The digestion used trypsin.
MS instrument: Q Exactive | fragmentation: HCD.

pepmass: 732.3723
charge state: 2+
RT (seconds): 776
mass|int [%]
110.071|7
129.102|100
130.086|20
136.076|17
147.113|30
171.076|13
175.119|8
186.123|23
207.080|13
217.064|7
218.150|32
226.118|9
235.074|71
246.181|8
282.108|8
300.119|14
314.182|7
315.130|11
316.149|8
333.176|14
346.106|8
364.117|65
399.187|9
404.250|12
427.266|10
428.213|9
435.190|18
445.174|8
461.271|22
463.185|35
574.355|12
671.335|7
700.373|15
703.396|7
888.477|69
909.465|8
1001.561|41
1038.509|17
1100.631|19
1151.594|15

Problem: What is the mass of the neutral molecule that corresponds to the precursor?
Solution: It is 1462.730 Da, since (m/z − 1.00728) × 2 gives that value.

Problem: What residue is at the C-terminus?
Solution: K (lysine).

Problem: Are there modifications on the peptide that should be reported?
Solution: Yep: oxidation on M1.

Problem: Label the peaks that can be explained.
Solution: y1 +K 147.113 | y2 +A 218.150 | y3 +D 333.176 | y4 +K 461.271 | y5 +I 574.355 | y6 +E 703.396 | y8 +GQ 888.477 | y9 +I 1001.561 | y10 +V 1100.631 | b2 +M[Oxidation]S 235.074 | b3 +E 364.117 | b4 +V 463.185 | y1-H2O 129.102 | y1-NH3 130.086 | y3-NH3 316.149 | b2-CH4SO 171.076 | b2-H2O 217.064 | b3-CH4SO 300.119 | b3-H2O 346.106 | b4-CH4SO 399.187 | b4-H2O 445.174 | a2 207.080 | a4 435.190 | prec-CH4SO^2 700.373 | internal GQE 315.130 | internal IGQE 428.213

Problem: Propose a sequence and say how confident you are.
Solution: M[Oxidation]SEVIGQEIKDAK - confident, 99%

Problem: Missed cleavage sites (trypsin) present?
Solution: The number of missed sites is 1: after K10.

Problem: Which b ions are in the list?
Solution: b2, b3 and b4.